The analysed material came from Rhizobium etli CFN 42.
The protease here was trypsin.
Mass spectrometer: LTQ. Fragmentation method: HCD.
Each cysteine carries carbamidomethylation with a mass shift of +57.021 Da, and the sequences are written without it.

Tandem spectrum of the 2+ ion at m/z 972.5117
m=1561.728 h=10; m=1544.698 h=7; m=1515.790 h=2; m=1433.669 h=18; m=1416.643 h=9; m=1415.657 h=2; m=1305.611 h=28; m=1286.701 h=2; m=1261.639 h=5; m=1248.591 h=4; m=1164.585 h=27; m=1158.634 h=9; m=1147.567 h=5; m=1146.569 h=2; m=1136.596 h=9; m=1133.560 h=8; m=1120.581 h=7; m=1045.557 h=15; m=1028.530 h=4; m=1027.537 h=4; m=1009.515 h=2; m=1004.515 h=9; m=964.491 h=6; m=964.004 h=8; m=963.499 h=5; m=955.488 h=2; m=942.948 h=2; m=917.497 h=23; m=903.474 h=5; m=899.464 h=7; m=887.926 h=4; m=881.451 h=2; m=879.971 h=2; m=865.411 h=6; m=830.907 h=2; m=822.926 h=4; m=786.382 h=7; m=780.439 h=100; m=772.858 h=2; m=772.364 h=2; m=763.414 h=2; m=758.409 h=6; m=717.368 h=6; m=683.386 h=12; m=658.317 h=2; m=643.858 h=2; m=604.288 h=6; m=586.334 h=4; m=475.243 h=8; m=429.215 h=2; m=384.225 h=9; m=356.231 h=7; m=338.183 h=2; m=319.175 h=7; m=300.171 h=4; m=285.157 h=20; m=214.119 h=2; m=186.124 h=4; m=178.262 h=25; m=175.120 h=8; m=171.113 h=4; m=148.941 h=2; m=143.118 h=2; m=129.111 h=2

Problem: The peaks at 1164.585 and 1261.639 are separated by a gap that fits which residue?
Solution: gap=97.054; residue=proline (P); residue mass=97.053

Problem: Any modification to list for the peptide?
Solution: No modification to report.

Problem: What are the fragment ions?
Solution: 175.120: y1 +R, 319.175: y3 +SG, 586.334: y6 +PAV, 683.386: y7 +P, 780.439: y8 +P, 917.497: y9 +H, 1045.557: y10 +Q, 1158.634: y11 +I, 1286.701: y12 +Q, 643.858: y12 2+, 758.409: y14 2+ +TQ, 822.926: y15 2+ +E, 300.171: b2 +WL, 429.215: b3 +E, 658.317: b5 +TQ, 786.382: b6 +Q, 899.464: b7 +I, 1164.585: b9 +QH, 1261.639: b10 +P, 763.414: y8-NH3, 1028.530: y10-NH3, 881.451: b7-H2O, 1009.515: b8-H2O, 1146.569: b9-H2O, 1147.567: b9-NH3, 1136.596: a9, 963.499: parent-H2O 2+, 964.004: parent-NH3 2+

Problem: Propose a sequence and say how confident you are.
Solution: WLETQQIQHPPPAVSGR
Match confidence: confident, 99%
Also possible: none found
Likely co-fragmented peptide: AVNVQQGDETSVLEHYR, charge 2, m/z 972.98; its peaks: 171.113: b2, 285.157: b3, 338.183: y2, 384.225: b4, 475.243: y3, 604.288: y4, 717.368: y5, 903.474: y7, 1004.515: y8, 1133.560: y9, 1248.591: y10, 1305.611: y11, 1433.669: y12, 1561.728: y13